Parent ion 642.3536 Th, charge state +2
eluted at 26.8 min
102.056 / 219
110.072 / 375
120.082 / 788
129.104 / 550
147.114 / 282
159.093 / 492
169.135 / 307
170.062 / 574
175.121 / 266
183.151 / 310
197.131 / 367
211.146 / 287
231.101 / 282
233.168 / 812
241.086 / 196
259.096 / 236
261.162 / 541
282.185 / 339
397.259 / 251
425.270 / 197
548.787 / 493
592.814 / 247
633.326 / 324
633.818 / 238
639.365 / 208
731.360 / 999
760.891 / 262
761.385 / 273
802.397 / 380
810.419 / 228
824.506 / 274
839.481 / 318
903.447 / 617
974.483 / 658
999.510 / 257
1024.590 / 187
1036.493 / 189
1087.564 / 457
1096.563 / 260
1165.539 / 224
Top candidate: VPLATAPMAEQR, 99%
Theoretical neutral mass: 1282.6704 Da
Share of listed intensity explained: 33%
Bond coverage: 7 of 11
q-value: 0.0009
Species: Homo sapiens
Cleavage: one end was not made by the enzyme
Order taken from the database: P7-Q11
Interpreted peaks: 731.360 y6, 974.483 y9, 903.447 y8, 1087.564 y10, 802.397 y7, 197.131 b2, 282.185 int. PLA, 169.135 a2, 175.121 y1, 592.814 y11++, 102.056 immonium E

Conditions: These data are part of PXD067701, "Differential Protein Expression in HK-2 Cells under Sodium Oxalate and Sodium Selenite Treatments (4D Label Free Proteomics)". The specimen is from Homo sapiens. Sample conditions: strain: HK-2; material: cells; treatment: sodium oxalate. Digestion protease: trypsin. Tandem mass spectra were obtained on Q Exactive by means of HCD fragmentation.